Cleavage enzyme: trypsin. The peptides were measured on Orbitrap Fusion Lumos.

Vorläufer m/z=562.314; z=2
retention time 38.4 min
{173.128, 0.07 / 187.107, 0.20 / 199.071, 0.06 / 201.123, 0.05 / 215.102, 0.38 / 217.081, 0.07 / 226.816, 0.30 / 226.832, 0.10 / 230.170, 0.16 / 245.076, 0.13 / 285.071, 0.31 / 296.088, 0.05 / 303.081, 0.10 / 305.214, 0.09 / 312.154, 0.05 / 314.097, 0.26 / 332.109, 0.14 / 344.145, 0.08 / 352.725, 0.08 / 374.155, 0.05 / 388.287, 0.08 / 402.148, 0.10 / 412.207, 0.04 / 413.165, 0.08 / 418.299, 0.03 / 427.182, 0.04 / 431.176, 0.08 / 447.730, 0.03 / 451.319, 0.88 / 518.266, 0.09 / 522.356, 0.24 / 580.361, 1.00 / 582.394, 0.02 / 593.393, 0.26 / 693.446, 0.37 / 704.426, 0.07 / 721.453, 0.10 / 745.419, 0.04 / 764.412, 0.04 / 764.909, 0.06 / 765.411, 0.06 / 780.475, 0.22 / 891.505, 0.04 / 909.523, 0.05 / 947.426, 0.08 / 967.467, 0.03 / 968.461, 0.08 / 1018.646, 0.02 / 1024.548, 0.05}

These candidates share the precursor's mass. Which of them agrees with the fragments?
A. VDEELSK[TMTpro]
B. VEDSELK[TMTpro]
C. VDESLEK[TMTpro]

Candidate C, VDESLEK[TMTpro]. b and y ions matched in the spectrum: 6 for A, 6 for B and 9 for C.

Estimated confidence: 99%
Identified fragments:
173.128 → SL-CO internal
187.107 → a2
199.071 → ES-H2O internal
201.123 → SL internal
215.102 → b2
217.081 → ES internal
245.076 → DE internal
305.214 → whole tag
314.097 → DES-H2O internal
332.109 → DES internal
344.145 → b3
413.165 → b4-H2O
431.176 → b4
451.319 → y1
580.361 → y2
693.446 → y3
780.475 → y4
891.505 → y5-H2O
909.523 → y5
1024.548 → y6